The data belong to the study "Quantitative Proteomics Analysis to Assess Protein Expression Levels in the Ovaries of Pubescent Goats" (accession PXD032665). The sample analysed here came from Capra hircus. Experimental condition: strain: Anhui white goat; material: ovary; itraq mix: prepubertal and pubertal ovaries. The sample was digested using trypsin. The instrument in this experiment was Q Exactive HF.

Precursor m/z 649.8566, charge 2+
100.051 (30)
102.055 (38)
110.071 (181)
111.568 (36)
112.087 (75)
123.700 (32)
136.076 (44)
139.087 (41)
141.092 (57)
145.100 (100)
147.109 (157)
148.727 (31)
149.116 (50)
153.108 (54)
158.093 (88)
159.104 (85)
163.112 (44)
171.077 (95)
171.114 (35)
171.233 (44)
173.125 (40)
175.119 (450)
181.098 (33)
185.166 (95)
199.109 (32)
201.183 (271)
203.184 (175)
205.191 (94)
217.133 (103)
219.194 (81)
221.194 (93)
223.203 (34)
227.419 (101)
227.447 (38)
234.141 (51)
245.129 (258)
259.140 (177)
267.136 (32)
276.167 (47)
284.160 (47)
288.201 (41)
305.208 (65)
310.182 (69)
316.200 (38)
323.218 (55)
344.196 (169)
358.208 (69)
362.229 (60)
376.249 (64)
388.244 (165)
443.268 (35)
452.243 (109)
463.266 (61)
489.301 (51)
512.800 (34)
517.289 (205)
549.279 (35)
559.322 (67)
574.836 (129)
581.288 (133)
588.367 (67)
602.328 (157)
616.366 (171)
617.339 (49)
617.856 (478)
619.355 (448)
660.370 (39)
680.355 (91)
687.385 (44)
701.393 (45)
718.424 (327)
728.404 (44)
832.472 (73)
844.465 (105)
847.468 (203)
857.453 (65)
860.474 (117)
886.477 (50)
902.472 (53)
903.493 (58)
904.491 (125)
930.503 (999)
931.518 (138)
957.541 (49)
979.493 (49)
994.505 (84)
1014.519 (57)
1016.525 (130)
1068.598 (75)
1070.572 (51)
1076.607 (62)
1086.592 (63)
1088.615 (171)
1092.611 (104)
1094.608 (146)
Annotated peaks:
175.12  y1
276.17  y2
619.36  y5
310.18  y5^2
718.42  y6
847.47  y7
452.24  b1
581.29  b2
680.36  b3
158.09  y1-NH3
259.14  y2-NH3
358.21  y3-NH3
602.33  y5-NH3
701.39  y6-NH3
517.29  b2-CH4SO
617.86  prec-CH4SO^2
344.20  int VPF
443.27  int VPFV
102.06  immonium E
112.09  immonium R-NH3
Possible sequences:
1) [+304.2054]-M[+15.9949]EVPFVTR - 0.95
Molecular formula: C51[13C]7H95N14[15N]O16S
Calculated monoisotopic mass: 1297.7007 Da
Mass error: -1.6 ppm
Matched intensity: 33%
Bonds covered: 5 of 7
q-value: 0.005
Precursor neutral mass: 1297.699 Da